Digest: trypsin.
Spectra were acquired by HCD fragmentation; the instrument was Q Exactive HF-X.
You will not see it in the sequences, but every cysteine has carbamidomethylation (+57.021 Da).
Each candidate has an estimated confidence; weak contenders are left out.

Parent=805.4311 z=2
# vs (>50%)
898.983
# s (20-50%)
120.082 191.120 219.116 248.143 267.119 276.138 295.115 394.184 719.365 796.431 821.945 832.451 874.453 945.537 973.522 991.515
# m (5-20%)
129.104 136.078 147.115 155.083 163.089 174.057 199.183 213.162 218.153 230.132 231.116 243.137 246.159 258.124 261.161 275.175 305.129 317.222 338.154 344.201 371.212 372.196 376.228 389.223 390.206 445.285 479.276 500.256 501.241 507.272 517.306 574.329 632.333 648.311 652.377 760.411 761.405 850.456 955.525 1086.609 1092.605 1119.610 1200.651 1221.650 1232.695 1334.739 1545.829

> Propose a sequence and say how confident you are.
QFIEFILSDEIQK, 0.90

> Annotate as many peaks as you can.
120.082 is imm F, 129.104 is y1-H2O, 147.115 is y1, 248.143 is a2, 258.124 is b2-H2O, 275.175 is y2, 276.138 is b2, 371.212 is b3-H2O, 372.196 is b3-NH3, 389.223 is b3, 390.206 is int(FIE), 500.256 is b4-H2O, 501.241 is b4-NH3, 517.306 is y4, 632.333 is y5, 648.311 is b5-NH3, 719.365 is y6, 760.411 is b6-H2O, 796.431 is prec-H2O 2+, 832.451 is y7, 945.537 is y8, 1092.605 is y9, 1221.650 is y10, 1334.739 is y11

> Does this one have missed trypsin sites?
Zero missed sites.

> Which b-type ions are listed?
b2 and b3.

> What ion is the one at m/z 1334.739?
m/z 1334.739 corresponds to y11, i.e. the last 11 residues (IEFILSDEIQK), charge 1+.

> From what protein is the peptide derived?
Phosphate-binding protein (RAK27_08875, A0AAW9JTA4, Carnobacterium maltaromaticum), residues 246 to 258.